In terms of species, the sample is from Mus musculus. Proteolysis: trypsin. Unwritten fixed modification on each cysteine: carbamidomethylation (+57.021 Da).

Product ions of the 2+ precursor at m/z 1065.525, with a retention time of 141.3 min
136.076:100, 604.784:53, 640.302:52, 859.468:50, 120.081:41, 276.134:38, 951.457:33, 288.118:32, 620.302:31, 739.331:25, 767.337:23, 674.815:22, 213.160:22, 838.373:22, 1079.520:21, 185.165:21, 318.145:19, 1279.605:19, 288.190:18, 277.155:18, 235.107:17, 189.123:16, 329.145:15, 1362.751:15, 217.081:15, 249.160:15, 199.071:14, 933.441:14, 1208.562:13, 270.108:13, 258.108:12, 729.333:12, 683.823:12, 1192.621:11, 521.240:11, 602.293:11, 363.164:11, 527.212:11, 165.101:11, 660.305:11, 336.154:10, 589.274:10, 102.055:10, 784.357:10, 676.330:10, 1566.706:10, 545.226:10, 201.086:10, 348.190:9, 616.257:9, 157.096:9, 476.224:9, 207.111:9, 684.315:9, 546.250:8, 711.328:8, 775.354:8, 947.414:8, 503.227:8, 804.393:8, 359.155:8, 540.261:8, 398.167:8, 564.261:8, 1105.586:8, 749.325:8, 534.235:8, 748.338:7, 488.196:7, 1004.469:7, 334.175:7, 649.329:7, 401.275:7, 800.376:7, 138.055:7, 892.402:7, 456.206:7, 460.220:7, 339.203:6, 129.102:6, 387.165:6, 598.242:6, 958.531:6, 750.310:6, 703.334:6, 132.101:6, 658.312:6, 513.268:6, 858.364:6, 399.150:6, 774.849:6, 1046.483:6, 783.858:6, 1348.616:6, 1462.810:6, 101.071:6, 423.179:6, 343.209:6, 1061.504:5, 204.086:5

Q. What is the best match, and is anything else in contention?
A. FQSSAVM[+15.9949]ALQEASEAYLVGL
How sure: secure

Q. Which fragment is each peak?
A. 132.10 y1; 189.12 y2; 288.19 y3; 401.28 y4; 276.13 b2; 363.16 b3; 620.30 b6; 767.34 b7; 838.37 b8; 951.46 b9; 1079.52 b10; 1208.56 b11; 1279.61 b12; 1566.71 b15; 503.23 b5-H2O; 602.29 b6-H2O; 703.33 b7-CH4SO; 749.33 b7-H2O; 750.31 b7-NH3; 933.44 b9-H2O; 1061.50 b10-H2O; 1348.62 b13-H2O; 270.11 EAS-H2O internal; 288.12 EAS internal; 318.15 AVM[+15.9949] internal; 329.15 QEA internal; 348.19 AYL internal; 359.16 ASEA internal; 460.22 M[+15.9949]ALQ internal; 101.07 Imm-Q; 102.06 Imm-E; 120.08 Imm-F; 136.08 Imm-Y

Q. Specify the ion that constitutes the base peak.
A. m/z 136.076 corresponds to Imm-Y, i.e. the immonium ion of tyrosine.

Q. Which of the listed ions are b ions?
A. b2, b3, b6, b7, b8, b9, b10, b11, b12 and b15.

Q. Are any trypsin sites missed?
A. No.

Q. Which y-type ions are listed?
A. y1, y2, y3 and y4.